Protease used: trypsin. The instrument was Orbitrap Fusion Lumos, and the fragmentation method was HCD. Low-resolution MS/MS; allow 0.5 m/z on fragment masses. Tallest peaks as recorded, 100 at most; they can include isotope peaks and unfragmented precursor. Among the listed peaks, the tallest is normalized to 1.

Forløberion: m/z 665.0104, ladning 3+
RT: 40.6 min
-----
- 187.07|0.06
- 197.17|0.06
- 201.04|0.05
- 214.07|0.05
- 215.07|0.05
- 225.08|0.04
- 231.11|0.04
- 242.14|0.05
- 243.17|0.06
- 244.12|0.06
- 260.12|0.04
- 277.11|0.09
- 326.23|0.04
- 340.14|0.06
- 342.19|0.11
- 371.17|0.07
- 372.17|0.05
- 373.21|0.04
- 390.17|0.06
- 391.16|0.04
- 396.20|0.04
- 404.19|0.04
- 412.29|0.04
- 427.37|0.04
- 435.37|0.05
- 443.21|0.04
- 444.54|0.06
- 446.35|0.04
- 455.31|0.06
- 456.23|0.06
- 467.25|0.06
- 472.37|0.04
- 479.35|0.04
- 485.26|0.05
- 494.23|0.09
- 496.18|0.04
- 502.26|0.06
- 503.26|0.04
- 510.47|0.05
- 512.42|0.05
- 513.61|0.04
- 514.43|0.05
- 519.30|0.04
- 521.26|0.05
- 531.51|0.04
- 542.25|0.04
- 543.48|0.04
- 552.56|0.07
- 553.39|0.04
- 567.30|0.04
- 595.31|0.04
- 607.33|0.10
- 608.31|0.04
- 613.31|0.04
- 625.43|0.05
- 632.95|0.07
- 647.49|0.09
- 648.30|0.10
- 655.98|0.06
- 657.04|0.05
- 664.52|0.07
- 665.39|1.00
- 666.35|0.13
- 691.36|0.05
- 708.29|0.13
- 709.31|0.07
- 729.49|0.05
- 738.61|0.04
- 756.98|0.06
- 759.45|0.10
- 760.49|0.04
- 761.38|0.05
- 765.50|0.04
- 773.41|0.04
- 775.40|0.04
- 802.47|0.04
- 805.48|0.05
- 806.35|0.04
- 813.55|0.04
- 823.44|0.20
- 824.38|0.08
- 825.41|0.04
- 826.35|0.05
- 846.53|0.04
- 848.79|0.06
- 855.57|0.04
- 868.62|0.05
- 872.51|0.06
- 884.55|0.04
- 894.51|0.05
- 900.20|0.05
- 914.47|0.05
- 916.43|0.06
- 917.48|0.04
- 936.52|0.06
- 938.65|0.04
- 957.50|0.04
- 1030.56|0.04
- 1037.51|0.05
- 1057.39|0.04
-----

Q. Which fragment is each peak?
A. y4 at 494.23, y5 +I at 607.33, y6 +T at 708.29, y7 +D at 823.44, y8 +L at 936.52, y9 +T at 1037.51, y9²⁺ at 519.30, y15²⁺ at 826.35, b2 +VN at 214.07, b3 +Q at 342.19, b4 +I at 455.31, b6 +GT at 613.31, b6-H2O at 595.31, y5+i at 608.31, y6+i at 709.31, y7+i at 824.38

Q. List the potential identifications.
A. VNQIGTLTETLDTIEM[+15.9949]AK
Estimated confidence: almost certain
Lower-ranked matches: none

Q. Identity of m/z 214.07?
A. m/z 214.07, ion b2, the first 2 residues (VN), charge 1+.